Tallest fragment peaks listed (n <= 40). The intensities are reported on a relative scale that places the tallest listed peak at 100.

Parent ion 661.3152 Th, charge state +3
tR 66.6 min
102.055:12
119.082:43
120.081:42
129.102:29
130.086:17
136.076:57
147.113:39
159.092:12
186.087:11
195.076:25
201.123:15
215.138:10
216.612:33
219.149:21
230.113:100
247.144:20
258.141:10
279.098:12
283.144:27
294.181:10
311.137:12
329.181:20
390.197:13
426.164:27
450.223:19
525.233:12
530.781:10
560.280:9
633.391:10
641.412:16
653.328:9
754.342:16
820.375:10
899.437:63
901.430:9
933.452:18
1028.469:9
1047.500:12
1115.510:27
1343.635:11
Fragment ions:
imm E: 102.055
imm F: 120.081
y1-18: 129.102
y1-17: 130.086
imm Y: 136.076
y1: 147.113
internal IS: 201.123
internal VF-28: 219.149
b2: 230.113
internal VF: 247.144
internal YD: 279.098
internal FY-28: 283.144
y2: 294.181
internal FY: 311.137
b3: 329.181
internal FYD: 426.164
y7(2+): 450.223
internal VFYD: 525.233
y4: 560.280
b6: 754.342
y7: 899.437
y8: 1028.469
y9: 1115.510
y11: 1343.635
Candidate: TQVFYDISEPQNHEFK
Posterior probability: 0.99
Molecular formula: C90H128N22O29; Theoretical neutral mass: 1980.9218 Da; Matched intensity: 71%; Bonds covered: 10 of 15; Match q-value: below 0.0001; Protein match: Protein FAM151B (Fam151b, D3YUE4)

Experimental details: The biological material was derived from Mus musculus. Conditions of this sample: strain: C57BL/10J; extract: SDS lysate, MED FASP LysC and trypsin digest. The peptides result from digestion with trypsin. The fragmentation method was HCD, and the measurements were made on Q Exactive HF.